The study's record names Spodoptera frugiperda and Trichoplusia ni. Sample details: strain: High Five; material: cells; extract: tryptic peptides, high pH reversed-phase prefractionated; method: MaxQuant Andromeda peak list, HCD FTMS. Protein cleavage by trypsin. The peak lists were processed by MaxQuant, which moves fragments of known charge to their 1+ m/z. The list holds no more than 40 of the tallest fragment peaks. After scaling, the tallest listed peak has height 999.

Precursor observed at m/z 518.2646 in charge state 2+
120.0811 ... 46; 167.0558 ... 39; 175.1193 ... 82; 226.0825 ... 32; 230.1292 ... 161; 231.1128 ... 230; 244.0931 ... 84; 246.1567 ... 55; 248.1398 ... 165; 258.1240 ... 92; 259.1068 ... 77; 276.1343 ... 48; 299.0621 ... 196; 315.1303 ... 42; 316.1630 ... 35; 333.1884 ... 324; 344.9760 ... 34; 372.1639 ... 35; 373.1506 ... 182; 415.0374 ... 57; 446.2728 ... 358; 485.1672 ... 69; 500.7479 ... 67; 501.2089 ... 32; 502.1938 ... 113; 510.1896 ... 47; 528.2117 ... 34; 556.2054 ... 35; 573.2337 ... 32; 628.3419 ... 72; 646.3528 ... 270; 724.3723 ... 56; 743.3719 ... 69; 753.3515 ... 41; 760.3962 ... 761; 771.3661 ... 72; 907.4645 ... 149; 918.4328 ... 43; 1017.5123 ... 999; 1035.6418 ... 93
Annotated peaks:
- Imm-F, 120.0811
- y1+, 175.1193
- NE-H2O internal, 226.0825
- NE internal, 244.0931
- y2+, 246.1567
- a2+, 248.1398
- b2-H2O+, 258.1240
- b2-NH3+, 259.1068
- b2+, 276.1343
- NEA internal, 315.1303
- y3-NH3+, 316.1630
- y3+, 333.1884
- b3-H2O+, 372.1639
- b3-NH3+, 373.1506
- y4+, 446.2728
- b4-H2O+, 501.2089
- b4-NH3+, 502.1938
- b5-NH3+, 573.2337
- y6-H2O+, 628.3419
- y6+, 646.3528
- y7-NH3+, 743.3719
- y7+, 760.3962
- y8+, 907.4645
Assignment: QFNEALSAR
Estimated confidence: 99%
Intensity explained: 58%
Order not shown by the fragments: E4-A5